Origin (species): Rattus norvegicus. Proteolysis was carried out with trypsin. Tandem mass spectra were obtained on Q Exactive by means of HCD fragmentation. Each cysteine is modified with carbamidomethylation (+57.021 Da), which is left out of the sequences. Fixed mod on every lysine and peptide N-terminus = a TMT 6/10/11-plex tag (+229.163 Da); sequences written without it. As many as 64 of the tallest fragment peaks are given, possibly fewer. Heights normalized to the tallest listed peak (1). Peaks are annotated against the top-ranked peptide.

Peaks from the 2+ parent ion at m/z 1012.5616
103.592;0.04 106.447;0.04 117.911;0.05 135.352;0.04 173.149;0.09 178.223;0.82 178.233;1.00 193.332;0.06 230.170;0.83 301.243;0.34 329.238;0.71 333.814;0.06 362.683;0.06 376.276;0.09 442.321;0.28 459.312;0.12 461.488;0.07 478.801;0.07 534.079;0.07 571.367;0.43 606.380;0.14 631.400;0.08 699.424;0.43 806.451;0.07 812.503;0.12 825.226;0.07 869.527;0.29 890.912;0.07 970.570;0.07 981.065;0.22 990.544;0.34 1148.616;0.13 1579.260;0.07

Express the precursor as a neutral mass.
A neutral mass of 2023.109 Da follows from (m/z − 1.00728) × 2.

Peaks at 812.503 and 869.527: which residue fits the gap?
Gap of 57.024 observed, consistent with residue mass 57.021 for glycine (G).

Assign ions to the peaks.
376.276,y(1) +K
329.238,b(1) +V
442.321,b(2) +I
571.367,b(3) +E
699.424,b(4) +Q
812.503,b(5) +L
869.527,b(6) +G
970.570,b(7) +T
459.312,y(2)-CH4SO
606.380,y(3)-CH4SO
990.544,y(7)-CH4SO
1148.616,y(9)-CH4SO
301.243,a(1)
230.170,whole tag

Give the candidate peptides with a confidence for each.
VIEQLGTPSAEFM[+15.9949]K
Probability: 0.99

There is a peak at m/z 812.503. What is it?
Peak at m/z 812.503, assigned b(5): the first 5 residues (VIEQL), charge 1+.